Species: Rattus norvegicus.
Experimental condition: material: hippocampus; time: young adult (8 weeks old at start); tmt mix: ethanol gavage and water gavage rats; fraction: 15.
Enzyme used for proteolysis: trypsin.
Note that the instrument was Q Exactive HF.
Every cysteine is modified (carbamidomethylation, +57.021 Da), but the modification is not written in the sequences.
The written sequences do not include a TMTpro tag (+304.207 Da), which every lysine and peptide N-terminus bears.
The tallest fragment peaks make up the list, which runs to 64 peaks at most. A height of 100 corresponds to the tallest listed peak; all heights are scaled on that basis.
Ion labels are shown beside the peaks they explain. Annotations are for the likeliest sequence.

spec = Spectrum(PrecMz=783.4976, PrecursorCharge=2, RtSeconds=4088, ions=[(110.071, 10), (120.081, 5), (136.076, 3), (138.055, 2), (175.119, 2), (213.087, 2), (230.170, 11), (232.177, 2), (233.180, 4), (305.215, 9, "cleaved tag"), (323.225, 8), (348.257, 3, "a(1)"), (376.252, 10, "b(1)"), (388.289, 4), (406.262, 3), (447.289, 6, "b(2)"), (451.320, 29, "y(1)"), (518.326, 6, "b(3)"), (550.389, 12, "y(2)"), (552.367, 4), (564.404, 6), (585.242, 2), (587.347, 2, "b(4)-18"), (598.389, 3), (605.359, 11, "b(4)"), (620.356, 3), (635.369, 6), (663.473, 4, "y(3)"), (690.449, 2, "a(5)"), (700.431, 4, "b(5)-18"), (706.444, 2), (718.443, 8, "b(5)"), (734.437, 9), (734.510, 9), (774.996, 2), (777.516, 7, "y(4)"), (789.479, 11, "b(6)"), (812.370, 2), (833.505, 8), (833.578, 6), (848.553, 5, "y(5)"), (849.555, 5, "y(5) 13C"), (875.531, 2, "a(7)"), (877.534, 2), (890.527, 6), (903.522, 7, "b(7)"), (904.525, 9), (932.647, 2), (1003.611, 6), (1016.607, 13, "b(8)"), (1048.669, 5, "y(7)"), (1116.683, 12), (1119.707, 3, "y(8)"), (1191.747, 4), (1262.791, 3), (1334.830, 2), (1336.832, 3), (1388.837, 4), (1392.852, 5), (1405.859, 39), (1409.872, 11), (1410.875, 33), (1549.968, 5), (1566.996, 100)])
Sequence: AAASIANIVK
Posterior probability: 99%
Elemental formula: C58[13C]14H126N14[15N]4O19 | Theoretical neutral mass: 1564.9798 Da | Share of listed intensity explained: 31% | Neutral mass: 1564.981 Da | Specificity: one end was not made by the enzyme | Order not shown by the fragments: none